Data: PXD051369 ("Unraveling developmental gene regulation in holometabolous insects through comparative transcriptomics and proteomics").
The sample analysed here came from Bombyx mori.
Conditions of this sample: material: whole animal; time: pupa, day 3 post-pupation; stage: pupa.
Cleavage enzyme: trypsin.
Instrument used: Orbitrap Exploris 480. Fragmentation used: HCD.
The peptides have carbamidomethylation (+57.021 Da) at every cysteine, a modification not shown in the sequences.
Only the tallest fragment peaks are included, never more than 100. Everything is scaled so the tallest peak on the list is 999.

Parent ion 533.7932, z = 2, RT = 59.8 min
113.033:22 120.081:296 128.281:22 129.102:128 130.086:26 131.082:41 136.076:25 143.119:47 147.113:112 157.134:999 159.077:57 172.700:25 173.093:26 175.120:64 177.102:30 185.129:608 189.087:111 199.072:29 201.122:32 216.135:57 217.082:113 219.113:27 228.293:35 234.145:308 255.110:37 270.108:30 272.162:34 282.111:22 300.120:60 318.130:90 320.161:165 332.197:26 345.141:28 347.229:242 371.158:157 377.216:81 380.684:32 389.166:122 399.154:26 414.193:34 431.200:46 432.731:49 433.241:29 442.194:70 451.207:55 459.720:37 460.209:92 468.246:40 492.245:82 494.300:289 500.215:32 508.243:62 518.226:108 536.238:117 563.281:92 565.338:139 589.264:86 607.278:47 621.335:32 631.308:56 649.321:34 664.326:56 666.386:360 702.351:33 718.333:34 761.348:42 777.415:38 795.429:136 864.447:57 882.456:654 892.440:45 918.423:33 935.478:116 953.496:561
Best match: IASETAFLSK - 0.99
Theoretical neutral mass: 1065.5706 Da; Intensity explained: 76%; Precursor neutral mass: 1065.572 Da
Fragment ions: {"147.113": "y1", "234.145": "y2", "347.229": "y3", "494.300": "y4", "565.338": "y5", "666.386": "y6", "795.429": "y7", "882.456": "y8", "953.496": "y9", "185.129": "b2", "272.162": "b3", "129.102": "y1-H2O", "130.086": "y1-NH3", "216.135": "y2-H2O", "777.415": "y7-H2O", "864.447": "y8-H2O", "432.731": "y8-H2O++", "935.478": "y9-H2O", "468.246": "y9-H2O++", "702.351": "b7-H2O", "157.134": "a2", "131.082": "int AS-CO", "159.077": "int AS", "173.093": "int TA", "189.087": "int SE-CO", "199.072": "int SE-H2O", "201.122": "int LS", "217.082": "int SE", "219.113": "int AF", "300.120": "int SET-H2O", "318.130": "int SET", "320.161": "int TAF", "332.197": "int AFL", "389.166": "int ASET", "120.081": "F immonium"}